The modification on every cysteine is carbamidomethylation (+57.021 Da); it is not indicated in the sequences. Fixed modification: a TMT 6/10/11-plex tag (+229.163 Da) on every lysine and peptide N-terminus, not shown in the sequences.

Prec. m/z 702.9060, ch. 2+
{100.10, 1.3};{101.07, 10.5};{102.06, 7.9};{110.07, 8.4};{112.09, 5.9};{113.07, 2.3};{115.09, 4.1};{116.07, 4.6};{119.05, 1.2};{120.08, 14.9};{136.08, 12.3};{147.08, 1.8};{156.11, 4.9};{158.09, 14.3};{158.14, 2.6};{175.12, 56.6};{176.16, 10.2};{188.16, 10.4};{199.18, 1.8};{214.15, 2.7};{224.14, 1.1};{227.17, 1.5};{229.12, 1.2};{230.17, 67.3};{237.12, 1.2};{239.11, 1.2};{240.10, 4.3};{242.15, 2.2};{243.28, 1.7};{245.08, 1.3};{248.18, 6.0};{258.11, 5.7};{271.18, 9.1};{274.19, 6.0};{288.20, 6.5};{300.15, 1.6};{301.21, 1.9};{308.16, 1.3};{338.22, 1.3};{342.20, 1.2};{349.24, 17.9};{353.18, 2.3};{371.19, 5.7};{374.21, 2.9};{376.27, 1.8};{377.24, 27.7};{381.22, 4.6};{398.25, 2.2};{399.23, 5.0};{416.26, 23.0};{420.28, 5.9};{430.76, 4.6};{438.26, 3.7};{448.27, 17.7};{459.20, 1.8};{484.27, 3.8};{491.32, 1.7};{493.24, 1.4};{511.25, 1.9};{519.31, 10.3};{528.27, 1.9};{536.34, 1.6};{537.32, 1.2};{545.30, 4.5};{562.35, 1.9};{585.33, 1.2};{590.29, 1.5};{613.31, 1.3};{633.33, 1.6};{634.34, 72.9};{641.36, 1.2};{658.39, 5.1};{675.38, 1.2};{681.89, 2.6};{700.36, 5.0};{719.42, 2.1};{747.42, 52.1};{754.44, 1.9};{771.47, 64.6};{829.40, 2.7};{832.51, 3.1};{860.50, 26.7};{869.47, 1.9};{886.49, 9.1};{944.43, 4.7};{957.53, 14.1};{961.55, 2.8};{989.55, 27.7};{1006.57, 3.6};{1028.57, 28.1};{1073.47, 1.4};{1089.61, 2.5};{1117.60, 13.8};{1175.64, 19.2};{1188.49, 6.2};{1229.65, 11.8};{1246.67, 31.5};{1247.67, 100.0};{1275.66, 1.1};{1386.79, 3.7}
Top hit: FAADLLEQLR [0.99]
Molecular formula: C61[13C]4H106N15[15N]O18; Calculated monoisotopic mass: 1403.7976 Da; Mass error: -0.1 ppm; Matched intensity: 68%; Bonds covered: 9 of 9; Neutral mass: 1403.797 Da
Ions assigned: 101.07 -> imm(Q); 102.06 -> imm(E); 112.09 -> imm(R-NH3); 120.08 -> imm(F); 158.09 -> y1-NH3; 175.12 -> y1; 199.18 -> internal-LL-CO; 214.15 -> internal-QL-CO; 227.17 -> internal-LL; 229.12 -> internal-DL; 230.17 -> tag ion; 240.10 -> internal-EQ-H2O; 242.15 -> internal-QL; 258.11 -> internal-EQ; 271.18 -> y2-NH3; 288.20 -> y2; 300.15 -> internal-ADL; 342.20 -> internal-DLL; 349.24 -> a1; 353.18 -> internal-LEQ-H2O; 371.19 -> internal-LEQ; 377.24 -> b1; 398.25 -> y3-H2O; 399.23 -> y3-NH3; 416.26 -> y3; 420.28 -> a2; 448.27 -> b2; 484.27 -> internal-LLEQ; 491.32 -> a3; 519.31 -> b3; 528.27 -> y4-NH3; 545.30 -> y4; 634.34 -> b4; 641.36 -> y5-NH3; 658.39 -> y5; 719.42 -> a5; 747.42 -> b5; 754.44 -> y6-NH3; 771.47 -> y6; 832.51 -> a6; 860.50 -> b6; 869.47 -> y7-NH3; 886.49 -> y7; 957.53 -> y8; 961.55 -> a7; 989.55 -> b7; 1028.57 -> y9; 1089.61 -> a8; 1117.60 -> b8

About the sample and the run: The biological material was derived from Nematostella vectensis. Recorded for this sample: material: decellularized mesoglea (extracellular matrix). The proteins were cleaved with trypsin. Data acquired on Q Exactive.